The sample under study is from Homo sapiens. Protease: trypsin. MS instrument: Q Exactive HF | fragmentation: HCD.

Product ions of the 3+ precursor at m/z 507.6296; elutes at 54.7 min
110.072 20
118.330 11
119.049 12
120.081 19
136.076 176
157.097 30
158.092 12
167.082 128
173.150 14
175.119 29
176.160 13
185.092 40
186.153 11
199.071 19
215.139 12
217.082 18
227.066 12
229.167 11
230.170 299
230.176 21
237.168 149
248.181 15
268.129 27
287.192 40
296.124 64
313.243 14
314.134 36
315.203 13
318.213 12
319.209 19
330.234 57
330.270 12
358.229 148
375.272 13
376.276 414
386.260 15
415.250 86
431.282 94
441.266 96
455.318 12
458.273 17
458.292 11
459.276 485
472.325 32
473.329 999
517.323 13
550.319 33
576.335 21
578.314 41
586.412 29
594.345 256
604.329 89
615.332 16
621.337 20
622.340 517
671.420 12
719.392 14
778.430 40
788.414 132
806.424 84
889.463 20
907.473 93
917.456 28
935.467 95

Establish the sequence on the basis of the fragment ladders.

The neutral mass is 1519.867 Da for the 3+ precursor at m/z 507.6296.

Here is the y series, read from the C-terminus and starting from water plus a proton (19.018):
y1 376.276: +357.258 = K(+229.16)
y2 473.329: +97.053 = P
y3 586.412: +113.083 = L/I
Spacing between the final y ion and MH+: 934.46 = a gap (residues unknown)

b ladder (N-terminus first), start = proton (1.007):
b1 287.192: +286.185 = G with the terminal +229.16
b2 358.229: +71.037 = A
b3 459.276: +101.047 = T
b4 622.340: +163.064 = Y
b5 719.392: +97.052 = P
b6 806.424: +87.032 = S
b7 935.467: +129.043 = E
What remains between the final b ion and the whole peptide (MH+, less water)? 567.40 = a gap (residues unknown)

Peptide match [TMT6plex]-GATYPSEIPK[TMT6plex]; calc. mass 1519.865 Da. Caveat: nothing in these steps tells L from I.

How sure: 99%
Fragment annotation:
376.276	y1 +K[TMT6plex]
473.329	y2 +P
237.168	y2^2
586.412	y3 +I
287.192	b1 +[TMT6plex]-G
358.229	b2 +A
459.276	b3 +T
622.340	b4 +Y
719.392	b5 +P
806.424	b6 +S
935.467	b7 +E
455.318	y2-H2O
441.266	b3-H2O
604.329	b4-H2O
788.414	b6-H2O
917.456	b7-H2O
330.234	a2
431.282	a3
594.345	a4
778.430	a6
907.473	a7
157.097	internal PS-CO
167.082	internal PS-H2O
185.092	internal PS
199.071	internal SE-H2O
217.082	internal SE
296.124	internal PSE-H2O
314.134	internal PSE
136.076	immonium Y
230.170	intact tag